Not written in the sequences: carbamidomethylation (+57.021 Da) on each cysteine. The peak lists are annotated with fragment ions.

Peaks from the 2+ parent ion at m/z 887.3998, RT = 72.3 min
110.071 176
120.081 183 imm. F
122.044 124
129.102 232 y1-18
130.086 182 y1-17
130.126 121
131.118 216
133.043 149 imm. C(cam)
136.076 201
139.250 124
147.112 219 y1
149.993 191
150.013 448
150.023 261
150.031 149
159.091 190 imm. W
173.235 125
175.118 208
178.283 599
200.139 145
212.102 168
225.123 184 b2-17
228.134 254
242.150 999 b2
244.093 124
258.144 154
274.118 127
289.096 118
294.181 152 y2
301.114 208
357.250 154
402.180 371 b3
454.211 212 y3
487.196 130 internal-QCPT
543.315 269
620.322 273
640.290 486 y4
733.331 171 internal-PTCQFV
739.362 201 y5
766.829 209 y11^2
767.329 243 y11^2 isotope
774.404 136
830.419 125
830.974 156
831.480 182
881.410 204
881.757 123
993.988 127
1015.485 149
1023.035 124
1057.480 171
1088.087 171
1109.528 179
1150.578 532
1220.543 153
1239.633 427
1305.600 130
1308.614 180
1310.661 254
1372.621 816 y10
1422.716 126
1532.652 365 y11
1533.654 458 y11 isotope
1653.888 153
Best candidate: IQCPTCQFVWCFK
How sure: high, 99%
Could also be: none
PTMs: only the fixed ones
Chemical formula: C80H116N20O20S3
Precursor mass error: +0.8 ppm
Source protein: E3 ubiquitin-protein ligase RNF217 (RNF217, Q8TC41)
Protein's organism: Homo sapiens
Measured neutral mass: 1772.785 Da
Order not shown by the fragments: I1-Q2, P4-F8

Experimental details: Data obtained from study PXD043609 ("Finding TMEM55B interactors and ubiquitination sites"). The sample under study is from Homo sapiens. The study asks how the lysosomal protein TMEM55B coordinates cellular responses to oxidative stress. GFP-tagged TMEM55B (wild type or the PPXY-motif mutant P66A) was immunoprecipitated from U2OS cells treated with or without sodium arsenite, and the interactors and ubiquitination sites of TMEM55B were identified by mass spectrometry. Conditions of this sample: strain: U2OS; material: cells; genotype: overexpression of TMEM55B-GFP; extract: GFP immunoprecipitation, gel bands. The digesting enzyme was trypsin. Instrument: Orbitrap Fusion Lumos (fragmentation by HCD).